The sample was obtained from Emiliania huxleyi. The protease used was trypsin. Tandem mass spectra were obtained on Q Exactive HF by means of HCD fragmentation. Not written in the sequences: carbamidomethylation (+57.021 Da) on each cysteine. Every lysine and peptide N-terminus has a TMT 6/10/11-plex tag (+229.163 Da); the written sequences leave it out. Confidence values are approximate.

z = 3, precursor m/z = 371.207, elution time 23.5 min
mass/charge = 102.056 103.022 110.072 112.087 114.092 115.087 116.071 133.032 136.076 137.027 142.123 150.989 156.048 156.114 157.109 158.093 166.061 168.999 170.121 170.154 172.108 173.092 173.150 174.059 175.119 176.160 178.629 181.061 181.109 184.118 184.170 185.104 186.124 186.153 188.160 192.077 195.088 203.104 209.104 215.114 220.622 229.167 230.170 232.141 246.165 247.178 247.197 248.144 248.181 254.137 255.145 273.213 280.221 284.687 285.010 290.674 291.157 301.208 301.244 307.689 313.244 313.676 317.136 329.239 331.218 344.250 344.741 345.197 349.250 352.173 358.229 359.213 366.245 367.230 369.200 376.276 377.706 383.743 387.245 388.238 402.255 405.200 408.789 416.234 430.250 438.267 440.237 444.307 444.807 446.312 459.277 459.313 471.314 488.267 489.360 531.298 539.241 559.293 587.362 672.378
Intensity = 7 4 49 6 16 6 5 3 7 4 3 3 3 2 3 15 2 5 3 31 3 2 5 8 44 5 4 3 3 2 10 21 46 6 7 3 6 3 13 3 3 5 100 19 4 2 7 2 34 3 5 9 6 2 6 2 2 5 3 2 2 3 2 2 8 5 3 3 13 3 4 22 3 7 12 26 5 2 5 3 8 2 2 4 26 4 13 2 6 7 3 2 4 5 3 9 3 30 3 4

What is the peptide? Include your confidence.
EAELAHGR
Confidence: 0.99

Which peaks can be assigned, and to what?
230.170 → whole tag
110.072 → immonium H
175.119 → y_1
559.293 → b_3
430.250 → b_2
359.213 → b_1
185.104 → y_3^2
232.141 → y_2
158.093 → y_1-NH3
440.237 → y_4
369.200 → y_3
531.298 → a_3
331.218 → a_1
402.255 → a_2
102.056 → immonium E
112.087 → immonium R-NH3
672.378 → b_4
215.114 → y_2-NH3
220.622 → y_4^2
157.109 → y_1-H2O
352.173 → y_3-NH3

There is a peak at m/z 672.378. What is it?
At m/z 672.378: b_4, corresponding to the first 4 residues (EAEL), charge 1+.

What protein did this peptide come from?
Light harvesting protein (Lhcf43, R1DG90), residues 78 to 85; the same sequence is also encoded elsewhere (other genes: 5).

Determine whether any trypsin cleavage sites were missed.
None.